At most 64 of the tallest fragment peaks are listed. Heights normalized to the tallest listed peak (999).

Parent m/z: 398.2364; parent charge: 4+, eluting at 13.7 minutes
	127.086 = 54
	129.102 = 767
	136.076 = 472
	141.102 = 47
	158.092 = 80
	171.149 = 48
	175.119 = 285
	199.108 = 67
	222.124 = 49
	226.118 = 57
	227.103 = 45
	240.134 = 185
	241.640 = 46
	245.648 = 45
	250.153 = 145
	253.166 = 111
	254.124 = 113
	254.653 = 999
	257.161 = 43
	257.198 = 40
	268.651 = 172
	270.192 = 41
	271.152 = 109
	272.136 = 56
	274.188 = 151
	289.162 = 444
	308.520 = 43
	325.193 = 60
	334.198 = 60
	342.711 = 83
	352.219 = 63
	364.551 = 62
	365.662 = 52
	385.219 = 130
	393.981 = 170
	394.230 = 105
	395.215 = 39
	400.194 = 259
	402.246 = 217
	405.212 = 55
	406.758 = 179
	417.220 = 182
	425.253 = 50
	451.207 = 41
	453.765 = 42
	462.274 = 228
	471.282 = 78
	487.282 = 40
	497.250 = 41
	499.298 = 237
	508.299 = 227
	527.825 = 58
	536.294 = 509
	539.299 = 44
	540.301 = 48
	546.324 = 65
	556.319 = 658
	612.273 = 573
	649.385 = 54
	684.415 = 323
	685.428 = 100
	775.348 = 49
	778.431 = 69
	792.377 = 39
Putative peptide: IREHLEKKGPQVR
Reliability: confident, 99%
Alternative assignments: none
Mods: none | Elemental formula: C69H120N24O19 | Intensity explained: 49% | From protein: Keratin, type I cytoskeletal 18 (KRT18, P05783) | Location: 112-124 | Taxon: Homo sapiens
Interpreted peaks:
b2-NH3(2+)	127.086
y1-NH3	158.092
y1	175.119
int PQ	226.118
y4-NH3(2+)	241.640
y4(2+)	250.153
b2-NH3	253.166
y2-NH3	257.161
int KK	257.198
b4(2+)	268.651
b2	270.192
y2	274.188
b5(2+)	325.193
y6-NH3(2+)	334.198
y6(2+)	342.711
y9(3+)	352.219
b9(3+)	364.551
y3-NH3	385.219
precursor-NH3(4+)	393.981
precursor-NH3(4+) M+1	394.230
y3	402.246
y7(2+)	406.758
b7(2+)	453.765
y8-H2O(2+)	462.274
y8(2+)	471.282
y4	499.298
a4	508.299
y9(2+)	527.825
b4	536.294
y5-NH3	539.299
b9(2+)	546.324
y5	556.319
b5	649.385
y6	684.415

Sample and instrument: Sample organism: Homo sapiens. Conditions of this sample: clinical group: histologically normal; time: fetal; material: gut; extract: basic reversed-phase peptide fractionation; method: basic reversed-phase fractionation, LTQ Orbitrap Elite; fraction: 04. Digested with trypsin. Note that fragmentation was by HCD.